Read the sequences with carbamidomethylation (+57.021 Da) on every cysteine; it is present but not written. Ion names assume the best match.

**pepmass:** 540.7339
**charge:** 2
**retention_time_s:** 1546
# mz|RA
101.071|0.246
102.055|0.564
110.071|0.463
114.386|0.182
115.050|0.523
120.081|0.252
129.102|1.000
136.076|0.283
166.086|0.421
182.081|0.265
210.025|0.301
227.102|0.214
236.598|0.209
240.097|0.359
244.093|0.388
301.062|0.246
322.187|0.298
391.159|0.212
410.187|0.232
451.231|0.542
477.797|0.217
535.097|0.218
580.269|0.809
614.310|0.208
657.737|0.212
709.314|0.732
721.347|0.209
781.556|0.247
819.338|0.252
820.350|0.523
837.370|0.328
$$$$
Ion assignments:
mz,ion
166.086,y1
322.187,y2
451.231,y3
580.269,y4
709.314,y5
837.370,y6
115.050,b2
244.093,b3
820.350,y6-17
410.187,y6-18(2+)
101.071,Imm-Q
102.055,Imm-E
120.081,Imm-F
Likeliest peptide: GGEQEEERF (prob. 99%)
PTMs: none
Error: +1.2 ppm
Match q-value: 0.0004
Protein match: Nuclear migration protein nudC (NUDC, Q9Y266)
Measured neutral mass: 1079.453 Da
Residues whose order the peaks leave open: none

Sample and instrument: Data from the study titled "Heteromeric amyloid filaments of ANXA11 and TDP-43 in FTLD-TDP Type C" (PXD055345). The specimen is from Homo sapiens. Conditions of this sample: material: prefrontal cortex, sarkosyl-insoluble filament extract; clinical group: FTLD-TDP type C; extract: sarkosyl-insoluble, chymotrypsin digest; fraction: 5. Cleavage enzyme: chymotrypsin. For these measurements the instrument was Q Exactive Plus and fragmentation was done by HCD.